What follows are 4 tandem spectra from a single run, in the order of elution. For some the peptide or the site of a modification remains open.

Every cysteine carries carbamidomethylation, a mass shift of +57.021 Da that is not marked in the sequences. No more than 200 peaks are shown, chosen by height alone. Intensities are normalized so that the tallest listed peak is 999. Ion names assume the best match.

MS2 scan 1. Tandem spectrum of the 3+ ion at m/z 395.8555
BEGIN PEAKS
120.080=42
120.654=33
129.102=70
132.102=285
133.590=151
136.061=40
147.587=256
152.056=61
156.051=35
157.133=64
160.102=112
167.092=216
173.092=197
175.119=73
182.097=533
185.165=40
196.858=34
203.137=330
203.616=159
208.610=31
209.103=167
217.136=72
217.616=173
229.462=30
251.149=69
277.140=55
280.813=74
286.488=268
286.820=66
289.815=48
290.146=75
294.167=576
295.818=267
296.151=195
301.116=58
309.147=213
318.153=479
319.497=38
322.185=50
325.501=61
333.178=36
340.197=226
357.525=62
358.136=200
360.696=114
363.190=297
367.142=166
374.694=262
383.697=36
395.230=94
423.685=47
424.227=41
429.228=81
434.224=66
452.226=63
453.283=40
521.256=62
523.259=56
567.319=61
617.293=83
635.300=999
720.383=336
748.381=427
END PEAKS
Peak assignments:
  132.102 y1
  203.137 y2
  340.197 y3
  453.283 y4
  567.319 y5
  294.167 b2
  147.587 b2++
  367.142 b6++
  423.685 b7++
  322.185 y3-H2O
  277.140 b2-NH3
  182.097 b3-H3PO4++
  434.224 b4-H3PO4
  217.616 b4-H3PO4++
  521.256 b5-H3PO4
  301.116 b5-H2O++
  635.300 b6-H3PO4
  318.153 b6-H3PO4++
  358.136 b6-H2O++
  748.381 b7-H3PO4
  374.694 b7-H3PO4++
  209.103 internal-HA
  251.149 internal-LH
  452.226 internal-SNLH
Candidates:
#1 RHS(ph)ASNLHAL | almost certain
Molecular formula: C46H77N18O17P
Protein's organism: Homo sapiens

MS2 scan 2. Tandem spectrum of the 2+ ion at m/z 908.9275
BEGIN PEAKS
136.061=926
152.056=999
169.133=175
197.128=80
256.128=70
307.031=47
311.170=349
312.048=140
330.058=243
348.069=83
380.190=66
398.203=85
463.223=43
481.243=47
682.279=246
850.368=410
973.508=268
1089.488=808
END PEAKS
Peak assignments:
  682.279 y6
  850.368 y8
  1089.488 y11
  256.128 b3
  311.170 internal-PVN
  398.203 internal-PVNS
Candidates:
#1 SAPVNSTAPAAPAPSSS(ph)PK | less likely
#2 SAPVNSTAPAAPAPSS(ph)SPK | less likely
#3 SAPVNSTAPAAPAPS(ph)SSPK | less likely

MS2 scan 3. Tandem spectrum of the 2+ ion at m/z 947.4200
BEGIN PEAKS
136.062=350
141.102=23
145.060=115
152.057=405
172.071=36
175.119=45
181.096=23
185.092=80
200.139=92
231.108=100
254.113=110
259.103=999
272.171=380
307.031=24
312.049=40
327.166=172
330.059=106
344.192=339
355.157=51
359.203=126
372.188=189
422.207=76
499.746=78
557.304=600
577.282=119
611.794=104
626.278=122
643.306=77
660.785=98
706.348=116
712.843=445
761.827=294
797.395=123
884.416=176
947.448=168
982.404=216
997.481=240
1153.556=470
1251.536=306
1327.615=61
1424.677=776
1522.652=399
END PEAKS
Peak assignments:
  175.119 y1
  272.171 y2
  359.203 y3
  557.304 y5
  982.404 y10
  1251.536 y13
  626.278 y13++
  1522.652 y16
  761.827 y16++
  145.060 b2
  259.103 b3
  372.188 b4
  643.306 b7
  797.395 y9-H3PO4
  884.416 y10-H3PO4
  1153.556 y13-H3PO4
  577.282 y13-H3PO4++
  660.785 y14-H2O++
  1327.615 y15-H3PO4
  1424.677 y16-H3PO4
  712.843 y16-H3PO4++
  355.157 b4-NH3
  231.108 a3
  344.192 a4
  172.071 internal-GN
  185.092 internal-PS
Candidates:
#1 SGNIPSSPTASGGGS(ph)PTSPR | almost certain
Molecular formula: C73H121N24O33P
Protein's organism: Homo sapiens

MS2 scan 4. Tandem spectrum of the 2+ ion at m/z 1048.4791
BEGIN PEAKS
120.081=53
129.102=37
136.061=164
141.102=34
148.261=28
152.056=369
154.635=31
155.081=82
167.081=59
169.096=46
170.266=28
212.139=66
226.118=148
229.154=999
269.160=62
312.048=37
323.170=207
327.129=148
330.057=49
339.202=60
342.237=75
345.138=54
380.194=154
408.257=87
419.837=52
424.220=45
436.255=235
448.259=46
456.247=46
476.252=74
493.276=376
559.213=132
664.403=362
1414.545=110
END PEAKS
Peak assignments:
  229.154 y2
  342.237 y3
  664.403 y6
  345.138 b3
  327.129 b3-H2O
  559.213 b5-H2O
  1414.545 b14-H2O
  155.081 internal-GP
  226.118 internal-PQ
  323.170 internal-PPQ
  339.202 internal-PQL
  380.194 internal-GPPQ
  436.255 internal-PPQL
  448.259 internal-PVGPP
Candidates:
#1 ESQMTPSHGGS(ph)PVGPPQLPI | about even
#2 ESQMT(ph)PSHGGSPVGPPQLPI | less likely

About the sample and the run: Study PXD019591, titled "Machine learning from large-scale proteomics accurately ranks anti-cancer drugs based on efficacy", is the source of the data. Sample organism: Homo sapiens. The proteins were cleaved with trypsin. Analysis was carried out on Q Exactive Plus.